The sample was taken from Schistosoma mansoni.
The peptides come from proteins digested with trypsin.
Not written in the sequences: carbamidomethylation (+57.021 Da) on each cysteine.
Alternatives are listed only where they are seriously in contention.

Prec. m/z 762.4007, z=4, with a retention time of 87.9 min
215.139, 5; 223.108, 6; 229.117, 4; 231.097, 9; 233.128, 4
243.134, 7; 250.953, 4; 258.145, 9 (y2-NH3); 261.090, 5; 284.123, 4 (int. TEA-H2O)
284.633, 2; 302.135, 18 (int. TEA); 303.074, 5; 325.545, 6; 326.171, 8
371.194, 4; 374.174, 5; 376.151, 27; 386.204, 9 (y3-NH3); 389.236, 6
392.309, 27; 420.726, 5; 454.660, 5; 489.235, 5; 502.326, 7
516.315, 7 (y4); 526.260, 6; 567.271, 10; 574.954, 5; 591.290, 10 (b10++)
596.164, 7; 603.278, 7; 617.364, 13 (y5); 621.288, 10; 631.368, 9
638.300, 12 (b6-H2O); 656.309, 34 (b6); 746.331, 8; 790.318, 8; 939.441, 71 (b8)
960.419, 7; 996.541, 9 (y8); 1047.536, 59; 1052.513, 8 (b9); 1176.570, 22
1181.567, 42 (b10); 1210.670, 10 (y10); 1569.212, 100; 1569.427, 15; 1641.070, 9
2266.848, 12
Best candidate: RPNSNSPWLEITEAIQTIEHITIQQK
How sure: strong
Mods: none | Molecular formula: C134H216N38O43 | Calculated mass: 3045.5883 Da | Precursor mass error: -4.8 ppm | Share of listed intensity explained: 36% | Bonds covered: 8 of 25 | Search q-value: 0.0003 | Neutral mass: 3045.574 Da